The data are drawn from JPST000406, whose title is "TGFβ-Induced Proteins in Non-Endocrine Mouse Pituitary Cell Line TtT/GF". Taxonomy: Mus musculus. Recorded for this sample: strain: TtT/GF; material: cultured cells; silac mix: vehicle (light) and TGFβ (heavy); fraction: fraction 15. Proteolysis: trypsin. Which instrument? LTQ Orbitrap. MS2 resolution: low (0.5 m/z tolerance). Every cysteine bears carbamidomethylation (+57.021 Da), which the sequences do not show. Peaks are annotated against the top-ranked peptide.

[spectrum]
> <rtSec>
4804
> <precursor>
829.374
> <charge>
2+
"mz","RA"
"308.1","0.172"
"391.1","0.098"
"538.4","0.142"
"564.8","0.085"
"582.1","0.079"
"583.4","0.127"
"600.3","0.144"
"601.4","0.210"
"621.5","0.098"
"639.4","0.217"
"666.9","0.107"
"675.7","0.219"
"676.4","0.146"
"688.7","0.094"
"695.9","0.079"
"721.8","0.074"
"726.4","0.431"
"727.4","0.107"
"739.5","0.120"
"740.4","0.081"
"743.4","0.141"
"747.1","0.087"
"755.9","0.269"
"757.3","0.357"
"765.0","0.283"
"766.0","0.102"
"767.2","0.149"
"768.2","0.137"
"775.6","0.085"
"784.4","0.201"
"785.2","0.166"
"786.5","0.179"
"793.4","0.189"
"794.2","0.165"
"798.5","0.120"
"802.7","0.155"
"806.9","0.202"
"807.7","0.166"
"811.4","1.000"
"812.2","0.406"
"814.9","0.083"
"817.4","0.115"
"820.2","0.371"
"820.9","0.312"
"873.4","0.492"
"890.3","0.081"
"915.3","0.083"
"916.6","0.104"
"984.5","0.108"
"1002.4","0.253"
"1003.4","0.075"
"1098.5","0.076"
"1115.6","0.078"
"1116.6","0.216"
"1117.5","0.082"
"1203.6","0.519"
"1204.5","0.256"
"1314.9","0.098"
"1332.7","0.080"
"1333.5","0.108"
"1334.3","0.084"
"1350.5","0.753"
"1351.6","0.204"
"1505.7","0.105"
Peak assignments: b2 at 308.1 | y3 at 391.1 | y4 at 538.4 | y5 at 639.4 | y6 at 726.4 | y6 isotope at 727.4 | y12++ at 755.9 | a6 at 757.3 | b6-H2O at 767.2 | prec-H2O++ at 820.2 | y7 at 873.4 | b7-NH3 at 915.3 | y8 at 1002.4 | y8 isotope at 1003.4 | y9-H2O at 1098.5 | y9 at 1116.6 | y9 isotope at 1117.5 | y10 at 1203.6 | y10 isotope at 1204.5 | y11-H2O at 1332.7 | y11 at 1350.5 | y11 isotope at 1351.6 | b12 at 1505.7
Match: FCFSNEFSTFTHK(+6.02)
Conf.: 99%
Theoretical neutral mass: 1656.7338 Da
Matched intensity: 45%
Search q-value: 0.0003
Order not shown by the fragments: T11-H12